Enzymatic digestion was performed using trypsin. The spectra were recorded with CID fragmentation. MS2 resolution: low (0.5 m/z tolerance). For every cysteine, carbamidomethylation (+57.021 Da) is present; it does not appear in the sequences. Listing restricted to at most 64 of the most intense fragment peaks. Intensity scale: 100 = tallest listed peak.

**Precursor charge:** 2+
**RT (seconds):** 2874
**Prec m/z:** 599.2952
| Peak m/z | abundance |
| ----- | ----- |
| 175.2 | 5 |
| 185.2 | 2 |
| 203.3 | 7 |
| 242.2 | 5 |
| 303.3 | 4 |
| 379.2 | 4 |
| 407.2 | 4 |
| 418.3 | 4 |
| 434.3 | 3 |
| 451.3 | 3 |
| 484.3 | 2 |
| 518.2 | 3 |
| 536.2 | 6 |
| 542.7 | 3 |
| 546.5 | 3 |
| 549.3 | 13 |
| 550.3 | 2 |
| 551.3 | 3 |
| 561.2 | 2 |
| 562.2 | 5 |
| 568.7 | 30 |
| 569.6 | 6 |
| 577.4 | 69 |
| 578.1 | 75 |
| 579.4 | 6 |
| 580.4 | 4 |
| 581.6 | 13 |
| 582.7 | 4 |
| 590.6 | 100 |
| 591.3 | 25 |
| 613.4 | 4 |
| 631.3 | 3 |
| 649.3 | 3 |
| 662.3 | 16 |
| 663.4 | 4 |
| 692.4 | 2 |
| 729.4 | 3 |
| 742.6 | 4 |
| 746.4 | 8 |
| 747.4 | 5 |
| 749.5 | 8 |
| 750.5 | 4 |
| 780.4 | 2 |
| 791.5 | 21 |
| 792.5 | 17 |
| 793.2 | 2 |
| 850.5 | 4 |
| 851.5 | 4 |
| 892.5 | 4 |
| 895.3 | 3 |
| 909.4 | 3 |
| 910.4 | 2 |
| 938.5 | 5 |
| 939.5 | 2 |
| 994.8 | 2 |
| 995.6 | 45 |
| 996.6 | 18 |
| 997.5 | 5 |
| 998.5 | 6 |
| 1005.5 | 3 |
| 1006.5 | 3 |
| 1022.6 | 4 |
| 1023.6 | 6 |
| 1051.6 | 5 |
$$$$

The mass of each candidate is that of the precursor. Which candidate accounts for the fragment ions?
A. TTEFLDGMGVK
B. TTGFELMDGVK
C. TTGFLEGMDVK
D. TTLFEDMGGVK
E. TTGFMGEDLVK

Option B, TTGFELMDGVK. Matched b and y ion counts: 6 for A, 14 for B, 8 for C, 5 for D and 6 for E.

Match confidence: 0.99
Labelled peaks:
| m/z | ion |
|---|---|
| 175.2 | a(2) |
| 185.2 | b(2)-H2O |
| 203.3 | b(2) |
| 242.2 | b(3)-H2O |
| 303.3 | y(3) |
| 379.2 | a(4) |
| 407.2 | b(4) |
| 418.3 | y(4) |
| 518.2 | b(5)-H2O |
| 536.2 | b(5) |
| 549.3 | y(5) |
| 550.3 | y(5) 13C |
| 590.6 | precursor-H2O^2 |
| 631.3 | b(6)-H2O |
| 649.3 | b(6) |
| 662.3 | y(6) |
| 663.4 | y(6) 13C |
| 780.4 | b(7) |
| 791.5 | y(7) |
| 938.5 | y(8) |
| 939.5 | y(8) 13C |
| 995.6 | y(9) |
| 996.6 | y(9) 13C |
| 1051.6 | b(10) |